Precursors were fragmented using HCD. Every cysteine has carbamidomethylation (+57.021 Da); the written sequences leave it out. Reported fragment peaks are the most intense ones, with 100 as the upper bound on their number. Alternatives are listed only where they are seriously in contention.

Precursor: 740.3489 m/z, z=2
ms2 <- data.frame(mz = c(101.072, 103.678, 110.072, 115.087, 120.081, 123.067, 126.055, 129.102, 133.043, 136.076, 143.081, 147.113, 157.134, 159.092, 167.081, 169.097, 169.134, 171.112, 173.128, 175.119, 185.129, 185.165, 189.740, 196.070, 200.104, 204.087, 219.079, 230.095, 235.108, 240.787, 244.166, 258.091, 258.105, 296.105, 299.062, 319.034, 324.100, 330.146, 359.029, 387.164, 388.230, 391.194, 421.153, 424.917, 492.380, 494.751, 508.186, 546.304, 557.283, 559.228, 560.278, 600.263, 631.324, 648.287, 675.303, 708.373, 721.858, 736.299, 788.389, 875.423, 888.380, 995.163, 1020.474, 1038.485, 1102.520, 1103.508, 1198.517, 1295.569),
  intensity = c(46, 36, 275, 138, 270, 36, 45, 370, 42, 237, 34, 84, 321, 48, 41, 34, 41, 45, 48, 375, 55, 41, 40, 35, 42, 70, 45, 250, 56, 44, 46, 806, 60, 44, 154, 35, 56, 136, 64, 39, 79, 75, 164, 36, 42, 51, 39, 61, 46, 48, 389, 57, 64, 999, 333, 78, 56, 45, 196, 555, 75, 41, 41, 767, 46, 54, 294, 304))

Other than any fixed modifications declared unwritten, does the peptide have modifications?
Modifications to report: none.

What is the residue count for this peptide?
13 residues in total.

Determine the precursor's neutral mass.
It is 1478.683 Da, since (m/z − 1.00728) × 2 gives that value.

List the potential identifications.
#1 AIPCYSLDGDNVR | 99%

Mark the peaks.
133.043: immonium C(cam) | 136.076: immonium Y | 157.134: a2 | 175.119: y1 | 185.129: b2 | 230.095: int. PC-CO | 258.091: int. PC | 296.105: int. CY-CO | 324.100: int. CY | 388.230: y3 | 421.153: int. PCY | 508.186: int. PCYS | 560.278: y5 | 648.287: y11²⁺ | 675.303: y6 | 736.299: int. PCYSLD | 788.389: y7 | 875.423: y8 | 1020.474: y9-H2O | 1038.485: y9 | 1198.517: y10 | 1295.569: y11

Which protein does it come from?
Bifunctional 3'-phosphoadenosine 5'-phosphosulfate synthase 2 (PAPSS2, O95340), residues 70 to 82.

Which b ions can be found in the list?
b2.

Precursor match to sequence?
Expected m/z 740.3485; deviation +0.6 ppm.

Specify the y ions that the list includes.
y1, y3, y5, y6, y7, y8, y9, y10 and y11.